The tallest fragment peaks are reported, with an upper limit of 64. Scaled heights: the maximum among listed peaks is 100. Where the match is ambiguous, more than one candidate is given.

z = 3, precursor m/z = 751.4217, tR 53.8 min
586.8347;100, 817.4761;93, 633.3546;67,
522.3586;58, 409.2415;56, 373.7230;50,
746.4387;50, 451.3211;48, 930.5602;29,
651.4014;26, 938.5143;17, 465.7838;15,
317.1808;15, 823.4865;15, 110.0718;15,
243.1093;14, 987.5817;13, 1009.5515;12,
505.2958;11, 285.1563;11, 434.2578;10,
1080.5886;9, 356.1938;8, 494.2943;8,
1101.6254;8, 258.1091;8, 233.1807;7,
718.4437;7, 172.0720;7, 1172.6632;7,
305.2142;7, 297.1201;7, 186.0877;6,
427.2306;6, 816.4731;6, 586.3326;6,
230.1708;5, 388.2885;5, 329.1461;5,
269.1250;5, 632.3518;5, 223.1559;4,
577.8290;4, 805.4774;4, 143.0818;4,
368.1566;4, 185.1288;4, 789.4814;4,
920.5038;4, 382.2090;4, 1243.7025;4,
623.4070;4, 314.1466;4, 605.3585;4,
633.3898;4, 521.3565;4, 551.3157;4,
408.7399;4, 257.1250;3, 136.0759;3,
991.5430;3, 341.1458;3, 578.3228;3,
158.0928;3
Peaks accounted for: 451.3211 [y1 +K(tmtpro)]; 522.3586 [y2 +A]; 651.4014 [y3 +E]; 823.4865 [y5 +AT]; 938.5143 [y6 +D]; 1009.5515 [y7 +A]; 1080.5886 [y8 +A]; 434.2578 [b1 +(tmtpro)-E]; 505.2958 [b2 +A]; 633.3546 [b3 +Q]; 746.4387 [b4 +L]; 817.4761 [b5 +A]; 930.5602 [b6 +L]; 987.5817 [b7 +G]; 1101.6254 [b8 +N]; 1172.6632 [b9 +A]; 1243.7025 [b10 +A]; 633.3898 [y3-18]; 805.4774 [y5-18]; 920.5038 [y6-18]; 991.5430 [y7-18]; 605.3585 [a3]; 718.4437 [a4]; 789.4814 [a5]; 143.0818 [internal AA]; 158.0928 [internal NA-28]; 172.0720 [internal GN]; 185.1288 [internal LA]; 186.0877 [internal NA]; 243.1093 [internal GNA]; 257.1250 [internal NAA]; 258.1091 [internal AAD]; 285.1563 [internal LGN]; 314.1466 [internal GNAA]; 329.1461 [internal AAAD]; 356.1938 [internal ALGN]; 305.2142 [tag ion]
First choice: (tmtpro)-EAQLALGNAAADATEAK(tmtpro) 0.99
Precursor error: +5.7 ppm
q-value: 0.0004
Precursor neutral mass: 2251.243 Da
Residues the ladder does not order: A13-T14

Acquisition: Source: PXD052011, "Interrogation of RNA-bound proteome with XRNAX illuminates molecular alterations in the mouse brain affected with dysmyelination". Sampled organism(s): Mus musculus. The study used XRNAX RNA-protein interactome capture after UV crosslinking of mouse brain homogenates to profile RNA-bound proteins in dysmyelinated (shiverer) brain compared with wild type, alongside whole brain proteomics. Homogenization by cryo-pulverization or Dounce homogenization was also compared. Samples were TMT-multiplexed, so each run holds several conditions. Proteolysis was carried out with trypsin. Instrument = Q Exactive HF-X; fragmentation = HCD.